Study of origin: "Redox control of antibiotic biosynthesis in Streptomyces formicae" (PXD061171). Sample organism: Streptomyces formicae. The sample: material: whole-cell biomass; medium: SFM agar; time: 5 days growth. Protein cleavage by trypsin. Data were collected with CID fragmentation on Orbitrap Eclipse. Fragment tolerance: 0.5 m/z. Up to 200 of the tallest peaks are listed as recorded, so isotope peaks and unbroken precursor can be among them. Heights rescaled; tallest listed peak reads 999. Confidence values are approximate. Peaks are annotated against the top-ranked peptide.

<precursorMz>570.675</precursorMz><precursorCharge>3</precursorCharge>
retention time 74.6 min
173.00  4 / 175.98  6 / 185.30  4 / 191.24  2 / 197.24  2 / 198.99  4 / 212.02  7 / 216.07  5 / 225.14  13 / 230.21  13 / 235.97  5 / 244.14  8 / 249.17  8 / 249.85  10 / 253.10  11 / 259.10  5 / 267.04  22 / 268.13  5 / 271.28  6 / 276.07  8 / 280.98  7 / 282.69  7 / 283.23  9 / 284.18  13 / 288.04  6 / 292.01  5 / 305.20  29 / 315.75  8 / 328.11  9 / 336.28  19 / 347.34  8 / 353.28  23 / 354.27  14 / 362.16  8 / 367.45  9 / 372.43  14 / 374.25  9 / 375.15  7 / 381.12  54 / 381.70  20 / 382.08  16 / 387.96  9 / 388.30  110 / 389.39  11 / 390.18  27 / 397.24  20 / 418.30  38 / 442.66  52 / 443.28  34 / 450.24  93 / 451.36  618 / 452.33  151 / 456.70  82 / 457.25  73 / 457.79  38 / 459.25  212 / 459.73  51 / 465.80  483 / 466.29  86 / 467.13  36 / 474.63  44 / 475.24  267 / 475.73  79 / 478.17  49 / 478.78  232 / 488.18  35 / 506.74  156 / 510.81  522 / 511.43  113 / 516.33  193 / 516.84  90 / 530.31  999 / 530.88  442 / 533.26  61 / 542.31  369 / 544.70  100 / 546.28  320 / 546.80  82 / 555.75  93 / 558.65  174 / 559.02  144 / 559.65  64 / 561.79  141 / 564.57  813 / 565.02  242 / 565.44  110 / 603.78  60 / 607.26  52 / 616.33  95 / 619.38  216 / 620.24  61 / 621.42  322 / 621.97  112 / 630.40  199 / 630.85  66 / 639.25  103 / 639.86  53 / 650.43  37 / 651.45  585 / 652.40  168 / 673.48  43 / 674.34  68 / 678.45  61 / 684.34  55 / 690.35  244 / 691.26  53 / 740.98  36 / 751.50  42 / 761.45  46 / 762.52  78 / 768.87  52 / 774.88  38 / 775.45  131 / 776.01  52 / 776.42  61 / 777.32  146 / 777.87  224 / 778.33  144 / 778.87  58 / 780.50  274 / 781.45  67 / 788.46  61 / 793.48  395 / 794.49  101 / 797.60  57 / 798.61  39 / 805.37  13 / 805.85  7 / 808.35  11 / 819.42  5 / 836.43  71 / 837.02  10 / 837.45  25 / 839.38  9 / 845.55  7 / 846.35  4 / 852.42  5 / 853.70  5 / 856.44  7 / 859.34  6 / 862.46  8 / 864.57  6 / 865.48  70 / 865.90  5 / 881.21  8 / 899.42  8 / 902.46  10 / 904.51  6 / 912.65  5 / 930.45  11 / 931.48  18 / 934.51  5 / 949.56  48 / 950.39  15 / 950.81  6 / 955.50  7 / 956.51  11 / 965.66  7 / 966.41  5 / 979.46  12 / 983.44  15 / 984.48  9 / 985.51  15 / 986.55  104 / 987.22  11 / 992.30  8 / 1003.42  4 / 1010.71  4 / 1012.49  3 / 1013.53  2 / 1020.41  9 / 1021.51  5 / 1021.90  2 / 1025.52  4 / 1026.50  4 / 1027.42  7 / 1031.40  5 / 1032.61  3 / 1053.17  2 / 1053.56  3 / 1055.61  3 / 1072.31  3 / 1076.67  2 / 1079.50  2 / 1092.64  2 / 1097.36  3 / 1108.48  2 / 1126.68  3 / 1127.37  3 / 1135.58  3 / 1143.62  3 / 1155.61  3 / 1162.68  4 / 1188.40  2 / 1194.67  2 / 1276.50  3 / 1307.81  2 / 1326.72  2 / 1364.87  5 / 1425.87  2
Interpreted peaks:
- 451.36: y1
- 651.45: y3
- 780.50: y4
- 459.25: y5^2
- 516.84: y6^2
- 418.30: b1
- 678.45: b3
- 793.48: b4
- 397.24: b4^2
- 465.80: b5^2
- 530.31: b6^2
- 630.40: b8^2
- 762.52: y4-H2O
- 450.24: y5-H2O^2
- 775.45: b4-H2O
- 388.30: b4-H2O^2
- 456.70: b5-H2O^2
- 621.42: b8-H2O^2
- 650.43: a3
- 452.33: y1 iso1
- 652.40: y3 iso1
- 781.45: y4 iso1
- 794.49: b4 iso1
Top candidate: (tmtpro)-LFLDHESLK(tmtpro)
Probability: 99%
Could also be: none found
Calculated mass: 1709.0009 Da; Matched intensity: 38%; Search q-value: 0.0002; Protein match: Penicillin amidase family protein (KY5_0496c, A0A291Q1Z8); Taxon: Streptomyces formicae; Precursor neutral mass: 1709.003 Da; Order not fixed by the main ion series: F2-L3, S7-L8